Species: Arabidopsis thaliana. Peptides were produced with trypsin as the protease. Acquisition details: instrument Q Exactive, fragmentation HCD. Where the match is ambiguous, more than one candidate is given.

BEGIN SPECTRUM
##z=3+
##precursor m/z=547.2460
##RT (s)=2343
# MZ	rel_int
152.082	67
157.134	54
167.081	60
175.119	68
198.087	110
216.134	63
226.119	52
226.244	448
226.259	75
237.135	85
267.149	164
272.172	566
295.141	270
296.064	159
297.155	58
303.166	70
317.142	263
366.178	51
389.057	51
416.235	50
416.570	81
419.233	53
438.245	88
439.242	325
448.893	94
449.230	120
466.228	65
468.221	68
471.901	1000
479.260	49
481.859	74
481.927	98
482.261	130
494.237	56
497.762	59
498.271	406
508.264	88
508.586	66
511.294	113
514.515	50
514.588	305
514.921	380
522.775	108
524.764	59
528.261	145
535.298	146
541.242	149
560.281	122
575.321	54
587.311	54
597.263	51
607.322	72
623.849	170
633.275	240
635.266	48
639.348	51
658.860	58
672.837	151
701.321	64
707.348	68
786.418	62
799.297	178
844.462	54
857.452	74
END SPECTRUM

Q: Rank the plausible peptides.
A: GAS[Phospho]PQAISSKPPS[Phospho]PR
Conf.: 99%

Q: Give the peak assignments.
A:
* 175.119 = y1
* 272.172 = y2
* 633.275 = y5
* 317.142 = y5++
* 468.221 = y8++
* 524.764 = y9++
* 560.281 = y10++
* 672.837 = y12++
* 448.893 = y12+++
* 296.064 = b3
* 438.245 = y4-H3PO4
* 535.298 = y5-H3PO4
* 419.233 = y8-H3PO4++
* 511.294 = y10-H3PO4++
* 575.321 = y11-H3PO4++
* 623.849 = y12-H3PO4++
* 707.348 = y13-H3PO4++
* 198.087 = b3-H3PO4
* 295.141 = b4-H3PO4
* 494.237 = b6-H3PO4
* 607.322 = b7-H3PO4
* 514.588 = precursor-H3PO4+++
* 541.242 = precursor-H2O+++
* 297.155 = internal-PQA
* 303.166 = internal-SSK
* 449.230 = y12+++ iso1
* 514.921 = precursor-H3PO4+++ iso1